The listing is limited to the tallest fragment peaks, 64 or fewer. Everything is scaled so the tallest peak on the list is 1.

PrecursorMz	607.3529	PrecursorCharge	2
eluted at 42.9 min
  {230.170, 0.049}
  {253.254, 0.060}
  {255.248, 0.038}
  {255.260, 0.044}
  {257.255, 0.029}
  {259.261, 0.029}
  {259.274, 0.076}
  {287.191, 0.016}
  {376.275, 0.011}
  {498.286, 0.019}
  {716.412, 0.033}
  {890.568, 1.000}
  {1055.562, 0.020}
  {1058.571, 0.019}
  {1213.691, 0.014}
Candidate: (+229.16)-GPNPNEK(+229.16), favoured
Assignments: 376.275 [y1 +K(+229.16)], 716.412 [y4 +PNE], 287.191 [b1 +(+229.16)-G], 498.286 [b3 +PN], 1213.691 [precursor], 230.170 [cleaved tag]

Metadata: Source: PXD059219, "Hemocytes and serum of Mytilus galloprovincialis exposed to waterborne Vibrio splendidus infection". Sample origin: Mytilus galloprovincialis. Sample details: run type: fraction series; material: hemocytes; tmt mix: 5 control and 5 Vibrio splendidus infected pools; fraction: high pH fraction 4. The peptides come from proteins digested with trypsin. Measurements were performed with LTQ Orbitrap Elite as the instrument.